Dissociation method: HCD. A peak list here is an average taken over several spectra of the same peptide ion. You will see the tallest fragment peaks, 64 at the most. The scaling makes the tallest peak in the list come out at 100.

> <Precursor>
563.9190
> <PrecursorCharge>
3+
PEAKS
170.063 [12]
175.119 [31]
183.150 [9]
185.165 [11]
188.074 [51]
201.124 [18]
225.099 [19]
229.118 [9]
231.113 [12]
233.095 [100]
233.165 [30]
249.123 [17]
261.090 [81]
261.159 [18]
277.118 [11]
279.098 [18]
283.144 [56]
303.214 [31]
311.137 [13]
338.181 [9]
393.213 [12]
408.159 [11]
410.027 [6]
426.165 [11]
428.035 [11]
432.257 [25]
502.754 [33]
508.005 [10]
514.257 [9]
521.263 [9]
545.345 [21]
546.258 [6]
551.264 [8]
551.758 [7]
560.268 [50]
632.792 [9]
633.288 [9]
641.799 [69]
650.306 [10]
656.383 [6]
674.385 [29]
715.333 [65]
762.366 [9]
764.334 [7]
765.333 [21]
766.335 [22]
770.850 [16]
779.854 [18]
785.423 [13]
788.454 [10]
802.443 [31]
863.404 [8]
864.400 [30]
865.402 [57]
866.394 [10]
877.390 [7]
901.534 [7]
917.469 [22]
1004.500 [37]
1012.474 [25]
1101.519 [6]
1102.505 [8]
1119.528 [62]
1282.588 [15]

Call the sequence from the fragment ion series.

The precursor appears at m/z 563.9190 with charge 3+; its neutral mass is 1688.735 Da.

From the C-terminus, the y series, with water plus one proton (19.018) as its origin:
y1 175.119: +156.101 = R
y2 303.214: +128.095 = K
y3 432.257: +129.043 = E
y4 545.345: +113.088 = L/I
y5 674.385: +129.040 = E
y6 802.443: +128.058 = Q
y7 917.469: +115.026 = D
y8 1004.500: +87.031 = S
y9 1119.528: +115.028 = D
y10 1282.588: +163.060 = Y
Whole peptide (MH+) minus the last y ion: 407.15 = a gap of unknown composition

b ions: N-terminus first, starting mass one proton (1.007):
b2 261.090: +260.083 = possibly E + M
b3 408.159: +147.069 = F

Sequence with mass gaps: {260.083}FYDSDQELEKR. I and L are not distinguished.

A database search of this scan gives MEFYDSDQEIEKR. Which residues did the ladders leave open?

Gap 260.083 -> ME (260.083)
Total: 1688.735 Da calculated, 1688.735 Da from the precursor.

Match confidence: firm, 99%
Annotated peaks: 175.119: y1; 233.095: a2; 249.123: internal EF-CO; 261.090: b2; 277.118: internal EF; 279.098: internal YD; 283.144: internal FY-CO; 303.214: y2; 311.137: internal FY; 393.213: y6-NH3(2+); 408.159: b3; 426.165: internal FYD; 432.257: y3; 502.754: y8(2+); 545.345: y4; 551.264: y9-H2O(2+); 551.758: y9-NH3(2+); 560.268: y9(2+); 632.792: y10-H2O(2+); 633.288: y10-NH3(2+); 641.799: y10(2+); 674.385: y5; 715.333: y11(2+); 770.850: y12-H2O(2+); 779.854: y12(2+); 802.443: y6; 917.469: y7; 1004.500: y8; 1101.519: y9-H2O; 1102.505: y9-NH3; 1119.528: y9; 1282.588: y10